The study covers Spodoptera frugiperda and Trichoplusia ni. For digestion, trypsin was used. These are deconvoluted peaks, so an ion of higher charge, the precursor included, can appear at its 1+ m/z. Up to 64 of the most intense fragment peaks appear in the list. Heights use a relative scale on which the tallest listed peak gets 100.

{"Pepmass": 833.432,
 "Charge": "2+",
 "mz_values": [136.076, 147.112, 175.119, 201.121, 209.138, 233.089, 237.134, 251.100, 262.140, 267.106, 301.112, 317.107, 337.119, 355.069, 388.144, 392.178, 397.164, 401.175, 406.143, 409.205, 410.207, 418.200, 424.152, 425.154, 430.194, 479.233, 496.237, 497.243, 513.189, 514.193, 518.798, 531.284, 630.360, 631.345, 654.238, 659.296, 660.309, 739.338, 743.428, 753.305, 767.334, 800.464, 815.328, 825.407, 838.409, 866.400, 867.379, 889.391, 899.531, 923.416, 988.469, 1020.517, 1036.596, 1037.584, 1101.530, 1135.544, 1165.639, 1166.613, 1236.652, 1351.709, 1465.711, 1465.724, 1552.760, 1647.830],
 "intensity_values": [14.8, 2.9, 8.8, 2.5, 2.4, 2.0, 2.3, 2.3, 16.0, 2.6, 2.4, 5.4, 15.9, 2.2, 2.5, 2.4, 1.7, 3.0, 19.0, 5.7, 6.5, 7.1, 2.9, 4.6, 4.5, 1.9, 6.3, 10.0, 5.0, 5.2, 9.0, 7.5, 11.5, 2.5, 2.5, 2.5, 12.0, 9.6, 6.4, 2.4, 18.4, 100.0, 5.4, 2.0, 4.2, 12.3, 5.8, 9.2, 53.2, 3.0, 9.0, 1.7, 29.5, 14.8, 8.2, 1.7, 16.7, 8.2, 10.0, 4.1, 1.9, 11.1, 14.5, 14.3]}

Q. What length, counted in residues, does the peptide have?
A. Residue count: 15.

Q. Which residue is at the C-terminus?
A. R = arginine.

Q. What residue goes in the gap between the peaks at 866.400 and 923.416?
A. Subtraction gives 57.016, which matches the residue mass of glycine (G) (57.021).

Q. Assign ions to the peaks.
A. y1+ at 175.12 | b2+ at 201.12 | internal-HV-CO at 209.14 | internal-HV at 237.13 | internal-NDA at 301.11 | internal-SND at 317.11 | internal-SNDA at 388.14 | y3-NH3+ at 401.18 | y3+ at 418.20 | b4+ at 430.19 | y9++ at 518.80 | y4+ at 531.28 | y5+ at 630.36 | a7+ at 739.34 | y6+ at 743.43 | b7+ at 767.33 | y7+ at 800.46 | a8+ at 838.41 | b8+ at 866.40 | y8+ at 899.53 | b9+ at 923.42 | y9+ at 1036.60 | y10+ at 1165.64 | y11+ at 1236.65 | y12+ at 1351.71 | y13+ at 1465.72 | y14+ at 1552.76

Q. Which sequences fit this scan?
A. LSNDAEHVGLVINER, probability 99%

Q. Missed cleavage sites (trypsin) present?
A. No missed cleavages.

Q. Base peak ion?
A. You are looking at y7+ at m/z 800.464, which corresponds to the last 7 residues (GLVINER), charge 1+.

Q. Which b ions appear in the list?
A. b2, b4, b7, b8 and b9.

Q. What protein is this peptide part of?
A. Protein BCCIP homolog (LOC113494719, A0A7E5VKX2, Trichoplusia ni), residues 156 to 170; the same sequence is also encoded elsewhere (other genes: 1).